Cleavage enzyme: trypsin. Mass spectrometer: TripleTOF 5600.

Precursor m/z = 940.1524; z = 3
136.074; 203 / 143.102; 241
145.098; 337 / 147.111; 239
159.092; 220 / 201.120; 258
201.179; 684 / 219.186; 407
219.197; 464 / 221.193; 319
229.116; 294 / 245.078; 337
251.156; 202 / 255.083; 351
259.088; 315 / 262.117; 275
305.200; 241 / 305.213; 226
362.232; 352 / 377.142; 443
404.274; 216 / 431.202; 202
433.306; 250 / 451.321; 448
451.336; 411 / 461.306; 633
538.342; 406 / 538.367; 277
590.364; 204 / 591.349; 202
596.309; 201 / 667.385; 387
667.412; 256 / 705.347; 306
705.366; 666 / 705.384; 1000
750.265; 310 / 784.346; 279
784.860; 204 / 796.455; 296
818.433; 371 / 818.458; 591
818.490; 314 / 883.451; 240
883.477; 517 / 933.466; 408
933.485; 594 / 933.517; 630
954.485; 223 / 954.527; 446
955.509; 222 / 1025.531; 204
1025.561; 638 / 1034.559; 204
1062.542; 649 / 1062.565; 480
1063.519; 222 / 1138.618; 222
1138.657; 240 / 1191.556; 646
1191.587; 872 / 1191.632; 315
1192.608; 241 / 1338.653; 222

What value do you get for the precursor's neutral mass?
2817.435 Da = 3 × (m/z − 1.00728).

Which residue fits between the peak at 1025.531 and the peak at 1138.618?
The difference is 113.087, which corresponds to leucine or isoleucine (L/I), residue mass 113.084.

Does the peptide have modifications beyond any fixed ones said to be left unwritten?
Yes, as follows: an iTRAQ 8-plex tag on the N-terminus and an iTRAQ 8-plex tag on K20.

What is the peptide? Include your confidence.
[iTRAQ8plex]-GVEDIDEEFNDLIAASEESK[iTRAQ8plex]
Est. probability: 99%

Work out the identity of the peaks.
- 451.32: y1
- 538.34: y2
- 667.39: y3
- 883.48: y5
- 1025.53: y7
- 1138.62: y8
- 362.23: b1
- 461.31: b2
- 705.37: b4
- 818.46: b5
- 933.49: b6
- 1062.54: b7
- 1191.56: b8
- 1338.65: b9
- 433.31: a2
- 377.14: internal-FND
- 305.21: intact tag

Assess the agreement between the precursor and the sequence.
theoretical_mz=940.1412; error=+11.9 ppm.

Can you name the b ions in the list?
b1, b2, b4, b5, b6, b7, b8 and b9.

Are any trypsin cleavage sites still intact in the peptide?
Missed cleavages: none.